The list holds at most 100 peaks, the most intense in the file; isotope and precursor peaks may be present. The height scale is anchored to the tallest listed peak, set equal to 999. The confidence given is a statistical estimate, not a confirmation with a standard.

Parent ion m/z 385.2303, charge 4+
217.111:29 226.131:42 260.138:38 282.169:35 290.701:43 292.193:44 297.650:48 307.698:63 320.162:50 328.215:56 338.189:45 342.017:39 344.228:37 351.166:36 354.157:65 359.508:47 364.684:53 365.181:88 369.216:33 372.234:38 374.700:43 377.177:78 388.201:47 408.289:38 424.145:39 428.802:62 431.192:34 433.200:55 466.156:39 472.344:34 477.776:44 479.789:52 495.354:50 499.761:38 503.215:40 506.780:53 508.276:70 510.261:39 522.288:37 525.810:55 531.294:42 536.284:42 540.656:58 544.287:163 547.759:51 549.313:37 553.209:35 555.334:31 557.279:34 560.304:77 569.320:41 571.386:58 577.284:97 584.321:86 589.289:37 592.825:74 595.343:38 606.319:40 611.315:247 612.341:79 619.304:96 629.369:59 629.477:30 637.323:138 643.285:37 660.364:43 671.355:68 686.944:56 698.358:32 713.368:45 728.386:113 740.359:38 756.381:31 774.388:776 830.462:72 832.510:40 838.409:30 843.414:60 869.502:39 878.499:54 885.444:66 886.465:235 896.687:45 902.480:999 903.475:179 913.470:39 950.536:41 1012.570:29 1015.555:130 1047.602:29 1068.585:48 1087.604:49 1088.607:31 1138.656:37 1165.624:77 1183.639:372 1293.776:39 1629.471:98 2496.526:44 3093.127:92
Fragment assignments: 297.650 y5-NH3(2+) | 499.761 y8-NH3(2+) | 508.276 y8(2+) | 510.261 y4 | 549.313 internal KYTR | 611.315 y5 | 756.381 y6-H2O | 774.388 y6 | 885.444 y7-NH3 | 902.480 y7 | 903.475 y7 isotope | 1015.555 y8 | 1068.585 y9-H2O | 1165.624 y10-H2O | 1183.639 y10 | 1293.776 y11-H2O
Peptide candidates:
  ILKPAIKYTRPTH - very high, 99%
Molecular formula: C72H120N20O17 | Calculated monoisotopic mass: 1536.9140 Da | Share of listed intensity explained: 41% | Bonds covered: 6 of 12 | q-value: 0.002 | Protein's organism: Rattus norvegicus | Neutral mass: 1536.892 Da | Order not shown by the fragments: I1-K3, P4-A5, R10-H13

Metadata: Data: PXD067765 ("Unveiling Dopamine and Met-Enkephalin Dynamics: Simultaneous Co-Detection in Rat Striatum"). Sample from Rattus norvegicus. Sample details: material: striatal slice releasate; extract: C18 microbead capture. Digestion enzyme: none used. The instrument in this experiment was timsTOF Pro 2.